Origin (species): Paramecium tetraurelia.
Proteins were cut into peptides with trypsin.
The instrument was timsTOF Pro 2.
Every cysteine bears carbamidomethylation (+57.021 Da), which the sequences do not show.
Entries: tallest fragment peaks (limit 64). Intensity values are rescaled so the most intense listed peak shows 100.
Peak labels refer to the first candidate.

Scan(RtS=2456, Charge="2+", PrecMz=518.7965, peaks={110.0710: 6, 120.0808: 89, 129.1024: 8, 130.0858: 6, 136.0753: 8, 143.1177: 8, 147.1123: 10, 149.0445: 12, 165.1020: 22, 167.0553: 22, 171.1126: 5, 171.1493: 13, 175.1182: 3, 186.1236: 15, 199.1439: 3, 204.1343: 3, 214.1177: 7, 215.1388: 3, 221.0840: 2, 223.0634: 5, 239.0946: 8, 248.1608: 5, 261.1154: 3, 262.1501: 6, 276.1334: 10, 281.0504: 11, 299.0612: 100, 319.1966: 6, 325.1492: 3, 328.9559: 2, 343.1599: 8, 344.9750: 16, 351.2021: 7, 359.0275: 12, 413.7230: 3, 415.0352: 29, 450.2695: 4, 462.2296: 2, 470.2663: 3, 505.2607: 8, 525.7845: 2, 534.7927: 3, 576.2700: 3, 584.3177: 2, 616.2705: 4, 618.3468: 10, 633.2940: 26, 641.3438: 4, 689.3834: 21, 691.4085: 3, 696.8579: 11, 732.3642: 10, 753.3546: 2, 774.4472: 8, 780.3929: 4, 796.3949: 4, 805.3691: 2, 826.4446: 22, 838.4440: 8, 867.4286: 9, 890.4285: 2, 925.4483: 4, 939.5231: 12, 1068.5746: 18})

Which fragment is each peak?
147.1123: y1 +K, 204.1343: y2 +G, 351.2021: y3 +F, 450.2695: y4 +V, 691.4085: y6 +QI, 838.4440: y7 +M(+15.99), 199.1439: b2 +VV, 129.1024: y1-H2O, 130.0858: y1-NH3, 186.1236: y2-H2O, 774.4472: y7-CH4SO, 171.1493: a2, 120.0808: imm F

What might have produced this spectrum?
VVM(+15.99)QIVFGK (99%)
Likely also present: FQNVELHALGEATK, charge 3, m/z 519.61; its peaks: 248.1608: y2, 276.1334: b2, 319.1966: y3, 505.2607: y5, 618.3468: y6, 689.3834: y7, 826.4446: y8, 939.5231: y9